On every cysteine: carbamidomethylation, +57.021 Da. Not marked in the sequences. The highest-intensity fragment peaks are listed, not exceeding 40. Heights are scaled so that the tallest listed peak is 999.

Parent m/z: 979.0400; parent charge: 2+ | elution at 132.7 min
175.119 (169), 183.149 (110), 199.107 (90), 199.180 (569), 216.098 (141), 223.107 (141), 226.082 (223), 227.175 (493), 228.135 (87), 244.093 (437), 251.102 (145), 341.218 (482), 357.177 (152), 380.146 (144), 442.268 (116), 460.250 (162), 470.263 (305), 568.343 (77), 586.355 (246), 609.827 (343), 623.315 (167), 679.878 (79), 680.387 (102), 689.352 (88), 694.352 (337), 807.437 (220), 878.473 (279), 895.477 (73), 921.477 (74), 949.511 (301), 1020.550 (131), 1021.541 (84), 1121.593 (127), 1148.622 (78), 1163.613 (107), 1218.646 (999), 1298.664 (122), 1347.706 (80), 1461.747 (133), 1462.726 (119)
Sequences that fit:
* LRIINEPTAAAIAYGLDR (confidence 0.90)
Explained intensity: 76%
Bond coverage: 11 of 17
Observed mass: 1956.065 Da
Identified fragments:
175.119 169 y1
183.149 110 unknown
199.107 90 int PT
199.180 569 int II-CO
216.098 141 int NE-CO
223.107 141 unknown
226.082 223 int NE-H2O
227.175 493 int II
228.135 87 int IN
244.093 437 int NE
251.102 145 unknown
341.218 482 int IIN
357.177 152 int INE
380.146 144 unknown
442.268 116 unknown
460.250 162 y4
470.263 305 int IINE
568.343 77 unknown
586.355 246 unknown
609.827 343 y12^2+
623.315 167 y5
679.878 79 unknown
680.387 102 unknown
689.352 88 unknown
694.352 337 y6
807.437 220 y7
878.473 279 y8
895.477 73 unknown
921.477 74 unknown
949.511 301 y9
1020.550 131 y10
1021.541 84 unknown
1121.593 127 y11
1148.622 78 unknown
1163.613 107 unknown
1218.646 999 y12
1298.664 122 unknown
1347.706 80 unknown
1461.747 133 y14
1462.726 119 unknown

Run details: Taxonomy: Homo sapiens. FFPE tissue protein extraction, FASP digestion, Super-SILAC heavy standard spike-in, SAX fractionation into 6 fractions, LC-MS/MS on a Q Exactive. Conditions of this sample: material: prostate tissue, FFPE radical prostatectomy; method: Super-SILAC spike-in standard, Q Exactive; extract: whole cell protein extract, FASP digest, SAX fractionation. Fragmentation by HCD.